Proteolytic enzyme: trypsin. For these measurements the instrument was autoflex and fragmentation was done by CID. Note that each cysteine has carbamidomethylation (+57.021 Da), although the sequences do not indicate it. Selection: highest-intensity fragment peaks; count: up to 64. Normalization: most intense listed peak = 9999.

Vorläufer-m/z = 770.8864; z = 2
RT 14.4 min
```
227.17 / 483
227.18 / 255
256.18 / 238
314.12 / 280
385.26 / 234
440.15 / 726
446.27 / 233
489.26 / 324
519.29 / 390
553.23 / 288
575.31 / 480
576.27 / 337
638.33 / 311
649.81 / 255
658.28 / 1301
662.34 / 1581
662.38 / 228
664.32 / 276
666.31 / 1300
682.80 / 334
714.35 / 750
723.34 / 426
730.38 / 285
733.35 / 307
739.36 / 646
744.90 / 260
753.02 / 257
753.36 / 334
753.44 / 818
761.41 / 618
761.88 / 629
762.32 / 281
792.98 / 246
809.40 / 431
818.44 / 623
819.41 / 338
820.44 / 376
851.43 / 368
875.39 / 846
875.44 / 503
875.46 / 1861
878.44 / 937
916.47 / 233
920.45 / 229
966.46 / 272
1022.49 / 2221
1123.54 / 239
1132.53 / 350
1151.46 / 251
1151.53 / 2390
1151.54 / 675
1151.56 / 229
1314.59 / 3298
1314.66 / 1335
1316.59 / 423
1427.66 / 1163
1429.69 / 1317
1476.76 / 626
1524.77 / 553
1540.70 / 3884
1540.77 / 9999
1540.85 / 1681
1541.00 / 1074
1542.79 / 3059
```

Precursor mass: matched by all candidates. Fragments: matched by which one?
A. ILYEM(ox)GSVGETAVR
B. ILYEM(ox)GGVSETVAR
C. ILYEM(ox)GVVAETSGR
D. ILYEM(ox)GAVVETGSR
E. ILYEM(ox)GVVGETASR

Option B. Count the b and y ions that match: 15 for A, 17 for B, 12 for C, 12 for D and 12 for E.

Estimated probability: 0.99
Assignments: 446.27: y4, 575.31: y5, 662.34: y6, 761.41: y7, 818.44: y8, 875.46: y9, 1022.49: y10, 1151.54: y11, 576.27: y11^2, 1314.59: y12, 1427.66: y13, 714.35: y13^2, 227.18: b2, 519.29: b4, 666.31: b5, 723.34: b6, 966.46: b9, 761.88: prec-H2O^2, 1540.77: prec, 440.15: int. YEM(ox)